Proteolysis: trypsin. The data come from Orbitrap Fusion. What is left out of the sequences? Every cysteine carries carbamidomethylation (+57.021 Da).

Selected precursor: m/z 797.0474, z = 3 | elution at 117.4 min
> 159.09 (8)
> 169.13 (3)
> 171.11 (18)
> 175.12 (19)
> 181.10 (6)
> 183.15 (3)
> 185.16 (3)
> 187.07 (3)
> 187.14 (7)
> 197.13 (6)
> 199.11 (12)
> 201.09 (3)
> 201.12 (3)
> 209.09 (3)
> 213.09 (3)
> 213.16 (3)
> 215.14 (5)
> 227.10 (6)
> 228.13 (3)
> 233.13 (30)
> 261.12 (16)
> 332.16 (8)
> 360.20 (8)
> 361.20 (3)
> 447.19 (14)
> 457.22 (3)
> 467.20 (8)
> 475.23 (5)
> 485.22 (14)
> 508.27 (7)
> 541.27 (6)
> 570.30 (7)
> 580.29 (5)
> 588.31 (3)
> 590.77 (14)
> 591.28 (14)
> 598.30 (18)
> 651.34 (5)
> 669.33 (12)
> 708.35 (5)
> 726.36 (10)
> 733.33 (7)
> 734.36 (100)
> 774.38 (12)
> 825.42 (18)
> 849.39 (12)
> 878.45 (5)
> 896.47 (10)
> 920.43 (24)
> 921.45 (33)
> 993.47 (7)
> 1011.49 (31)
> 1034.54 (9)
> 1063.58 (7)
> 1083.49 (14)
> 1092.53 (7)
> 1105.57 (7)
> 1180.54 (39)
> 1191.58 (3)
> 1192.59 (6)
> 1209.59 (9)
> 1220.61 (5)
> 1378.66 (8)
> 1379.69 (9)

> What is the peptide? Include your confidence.
EAFHLAGVADPTPYADPEFWR (almost certain)

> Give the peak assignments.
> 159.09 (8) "imm. W"
> 169.13 (3) "?"
> 171.11 (18) "int(VA)"
> 175.12 (19) "y1"
> 181.10 (6) "int(PT-H2O)"
> 183.15 (3) "?"
> 185.16 (3) "?"
> 187.07 (3) "int(AD)"
> 187.14 (7) "?"
> 197.13 (6) "?"
> 199.11 (12) "int(PT)"
> 201.09 (3) "b2"
> 201.12 (3) "?"
> 209.09 (3) "int(PE-H2O)"
> 213.09 (3) "int(DP)"
> 213.16 (3) "?"
> 215.14 (5) "?"
> 227.10 (6) "int(PE)"
> 228.13 (3) "int(AGV)"
> 233.13 (30) "int(PY-CO)"
> 261.12 (16) "int(PY)"
> 332.16 (8) "int(PYA)"
> 360.20 (8) "?"
> 361.20 (3) "y2"
> 447.19 (14) "int(PYAD)"
> 457.22 (3) "a4"
> 467.20 (8) "b4-H2O"
> 475.23 (5) "?"
> 485.22 (14) "b4"
> 508.27 (7) "y3"
> 541.27 (6) "?"
> 570.30 (7) "a5"
> 580.29 (5) "b5-H2O"
> 588.31 (3) "?"
> 590.77 (14) "y9 2+"
> 591.28 (14) "y9 2+ 13C"
> 598.30 (18) "b5"
> 651.34 (5) "?"
> 669.33 (12) "b6"
> 708.35 (5) "b7-H2O"
> 726.36 (10) "b7"
> 733.33 (7) "?"
> 734.36 (100) "y5"
> 774.38 (12) "?"
> 825.42 (18) "b8"
> 849.39 (12) "y6"
> 878.45 (5) "b9-H2O"
> 896.47 (10) "b9"
> 920.43 (24) "y7"
> 921.45 (33) "?"
> 993.47 (7) "b10-H2O"
> 1011.49 (31) "b10"
> 1034.54 (9) "?"
> 1063.58 (7) "?"
> 1083.49 (14) "y8"
> 1092.53 (7) "?"
> 1105.57 (7) "?"
> 1180.54 (39) "y9"
> 1191.58 (3) "b12-H2O"
> 1192.59 (6) "?"
> 1209.59 (9) "b12"
> 1220.61 (5) "?"
> 1378.66 (8) "?"
> 1379.69 (9) "?"
Probable co-eluting peptide: LTGSEAIFWLDANR (2+), giving b2 215.14, y3 360.20, y4 475.23, y5 588.31, y8 1034.54